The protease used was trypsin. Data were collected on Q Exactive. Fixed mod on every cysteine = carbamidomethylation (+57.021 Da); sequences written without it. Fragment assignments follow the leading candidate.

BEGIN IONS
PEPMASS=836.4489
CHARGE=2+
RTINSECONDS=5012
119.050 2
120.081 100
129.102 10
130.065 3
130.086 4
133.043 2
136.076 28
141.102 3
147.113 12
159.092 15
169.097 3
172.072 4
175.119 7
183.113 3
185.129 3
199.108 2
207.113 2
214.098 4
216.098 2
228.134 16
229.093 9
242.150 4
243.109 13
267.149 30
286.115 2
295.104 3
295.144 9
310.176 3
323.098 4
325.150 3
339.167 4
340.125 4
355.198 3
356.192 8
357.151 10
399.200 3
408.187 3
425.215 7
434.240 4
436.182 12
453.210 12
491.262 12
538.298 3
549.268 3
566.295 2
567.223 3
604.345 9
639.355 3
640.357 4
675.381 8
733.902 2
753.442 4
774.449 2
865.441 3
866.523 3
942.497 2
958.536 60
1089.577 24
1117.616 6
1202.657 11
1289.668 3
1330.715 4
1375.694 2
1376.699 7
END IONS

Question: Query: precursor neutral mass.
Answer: It is 1670.883 Da, since (m/z − 1.00728) × 2 gives that value.

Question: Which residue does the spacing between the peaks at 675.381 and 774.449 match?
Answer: Observed 99.068, residue mass 99.068, matched to valine (V).

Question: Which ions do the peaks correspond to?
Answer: y1 (147.113); y3 (434.240); y4 (491.262); y5 (604.345); y6 (675.381); y7 (774.449); y9 (958.536); y10 (1089.577); y11 (1202.657); y13 (1330.715); b2 (228.134); b4 (399.200); y1-H2O (129.102); y1-NH3 (130.086); b3-NH3 (325.150); b5-NH3 (453.210); b6-NH3 (566.295); internal GAL (242.150); internal NGA (243.109); internal NNG (286.115); internal PSVA (355.198); internal NGAL (356.192); internal NNGA (357.151); imm(W) (159.092)

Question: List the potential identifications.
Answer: LNNGALMPSVALGTWK - near certain

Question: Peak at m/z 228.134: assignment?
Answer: m/z 228.134 is identified as b2, representing the first 2 residues (LN), charge 1+.

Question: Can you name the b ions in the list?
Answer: b2 and b4.